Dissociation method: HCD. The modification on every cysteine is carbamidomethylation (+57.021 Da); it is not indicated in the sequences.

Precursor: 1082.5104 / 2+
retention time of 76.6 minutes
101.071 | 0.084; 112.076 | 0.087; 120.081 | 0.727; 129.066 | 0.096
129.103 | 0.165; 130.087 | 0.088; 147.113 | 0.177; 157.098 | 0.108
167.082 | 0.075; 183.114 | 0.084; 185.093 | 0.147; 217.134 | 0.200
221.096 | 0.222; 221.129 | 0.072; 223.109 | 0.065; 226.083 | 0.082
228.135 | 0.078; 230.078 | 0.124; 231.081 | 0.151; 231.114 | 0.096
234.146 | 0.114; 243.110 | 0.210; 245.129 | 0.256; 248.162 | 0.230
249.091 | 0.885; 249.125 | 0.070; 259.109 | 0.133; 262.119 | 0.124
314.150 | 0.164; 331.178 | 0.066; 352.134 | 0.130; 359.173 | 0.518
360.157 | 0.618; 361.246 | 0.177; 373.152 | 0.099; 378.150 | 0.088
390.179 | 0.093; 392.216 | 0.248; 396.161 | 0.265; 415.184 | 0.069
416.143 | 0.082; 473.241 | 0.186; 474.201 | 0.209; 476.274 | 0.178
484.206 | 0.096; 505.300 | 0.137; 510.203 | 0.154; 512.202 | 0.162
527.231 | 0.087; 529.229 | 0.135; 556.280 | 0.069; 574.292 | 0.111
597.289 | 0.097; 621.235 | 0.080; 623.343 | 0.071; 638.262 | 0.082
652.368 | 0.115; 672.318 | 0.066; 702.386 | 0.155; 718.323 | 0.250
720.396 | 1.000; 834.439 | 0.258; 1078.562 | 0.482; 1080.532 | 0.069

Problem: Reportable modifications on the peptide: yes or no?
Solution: Modified: yes (oxidation on M1).

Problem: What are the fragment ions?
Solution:
mz,ion
147.113,y1 +K
248.162,y2 +T
361.246,y3 +L
476.274,y4 +D
623.343,y5 +F
720.396,y6 +P
834.439,y7 +N
1078.562,y9 +PF
249.091,b2 +M(+15.99)T
396.161,b3 +F
510.203,b4 +N
638.262,b5 +Q
129.103,y1-H2O
130.087,y1-NH3
702.386,y6-H2O
185.093,b2-CH4SO
231.081,b2-H2O
378.150,b3-H2O
621.235,b5-NH3
221.096,a2
217.134,int FP-CO
221.129,int TF-CO
231.114,int TF-H2O
243.110,int NQ
245.129,int FP
249.125,int TF
262.119,int FN
314.150,int NQA
359.173,int PFN
360.157,int PFD
390.179,int FNQ
473.241,int PFDL
474.201,int NPFD
574.292,int PFDLT
718.323,int PFNPFD
101.071,immonium Q
120.081,immonium F

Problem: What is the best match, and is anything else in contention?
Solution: M(+15.99)TFNQAETFPFNPFDLTK
Confidence: high, 99%

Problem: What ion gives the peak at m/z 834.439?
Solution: That's y7 at m/z 834.439, in other words the last 7 residues (NPFDLTK), charge 1+.

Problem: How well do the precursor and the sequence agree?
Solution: The expected m/z is 1082.5064, making the error +3.7 ppm.

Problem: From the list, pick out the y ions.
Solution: y1, y2, y3, y4, y5, y6, y7 and y9.